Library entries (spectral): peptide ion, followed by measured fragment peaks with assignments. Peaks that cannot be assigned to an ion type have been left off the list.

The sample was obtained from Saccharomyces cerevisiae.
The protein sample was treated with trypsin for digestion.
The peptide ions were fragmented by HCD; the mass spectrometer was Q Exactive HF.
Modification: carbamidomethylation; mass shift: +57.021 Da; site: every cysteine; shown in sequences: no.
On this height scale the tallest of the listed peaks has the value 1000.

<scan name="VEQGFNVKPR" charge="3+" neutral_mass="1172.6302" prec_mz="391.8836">
<mz_array>120.0809 158.0922 175.1188 177.1022 186.0869 201.1232 205.0973 229.1176 240.0975 255.1453 258.1094 262.1187 272.1713 298.6777 307.1921 319.1409 380.7265 400.2661 409.2370 464.7563 473.2680 499.3356 528.7820 537.7877 596.3506 613.3776 760.4438 800.4437 817.4665</mz_array>
<intensity_array>694 74 357 254 66 897 71 320 228 90 63 148 1000 135 236 147 139 897 385 805 90 552 254 76 252 910 344 101 907</intensity_array>
<ion>"F immonium" "y1-17" "y1" "internal GF-28" "internal QG" "a2" "internal GF" "b2" "internal EQ-18" "y2-17" "internal EQ" "internal FN" "y2" "y5-17^2" "y5^2" "internal GFN" "y6^2" "y3" "y7^2" "y8-17^2" "y8^2" "y4" "y9-18^2" "y9^2" "y5-17" "y5" "y6" "y7-17" "y7"</ion>
</scan>
Confidence: 0.99

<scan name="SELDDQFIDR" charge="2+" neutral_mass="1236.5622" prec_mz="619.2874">
<mz_array>101.0713 102.0554 120.0810 158.0926 175.1190 189.0870 199.0715 201.1232 216.0983 217.0820 229.1188 231.0608 244.0923 273.1198 290.1454 312.1553 330.1663 344.1451 359.1199 391.1600 403.2306 445.1922 506.1870 550.2986 660.3453 661.3309 678.3566 776.3584 793.3840 890.4084 891.3813 908.4108 1021.4961</mz_array>
<intensity_array>50 43 91 25 437 883 44 104 27 1000 105 25 66 39 188 24 52 60 63 38 173 22 46 306 49 135 371 26 463 32 39 725 589</intensity_array>
<ion>"Q immonium" "E immonium" "F immonium" "y1-17" "y1" "a2" "b2-18" "internal LD-28" "internal DQ-28" "b2" "internal LD" "internal DD" "internal DQ" "y2-17" "y2" "b3-18" "b3" "internal LDD" "internal DDQ" "internal DQF" "y3" "b4" "internal DDQF" "y4" "y5-18" "y5-17" "y5" "y6-17" "y6" "y7-18" "y7-17" "y7" "y8"</ion>
</scan>
Confidence: 0.99

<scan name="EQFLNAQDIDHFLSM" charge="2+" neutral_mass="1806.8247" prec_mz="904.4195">
<mz_array>101.0713 102.0554 110.0717 120.0810 150.0585 201.1237 228.1343 233.1649 237.0906 240.0979 241.0797 253.0932 258.1085 261.1599 276.1342 285.1329 366.1776 375.2027 387.1661 400.1609 405.1766 481.2049 500.2518 513.2469 634.3013 685.3312 1176.5286 1290.5829</mz_array>
<intensity_array>57 132 140 1000 113 66 124 176 185 622 112 81 639 102 90 81 56 97 565 104 259 65 61 84 135 87 68 103</intensity_array>
<ion>"Q immonium" "a1" "H immonium" "F immonium" "y1" "internal LS" "internal LN" "internal FL-28" "y2" "b2-18" "b2-17" "internal DH" "b2" "internal FL" "internal QF" "internal HF" "internal IDH" "internal FLN" "b3-18" "internal DHF" "b3" "internal DIDH" "b4-18" "internal IDHF" "y5" "b6-18" "y10" "y11"</ion>
</scan>
Confidence: 0.99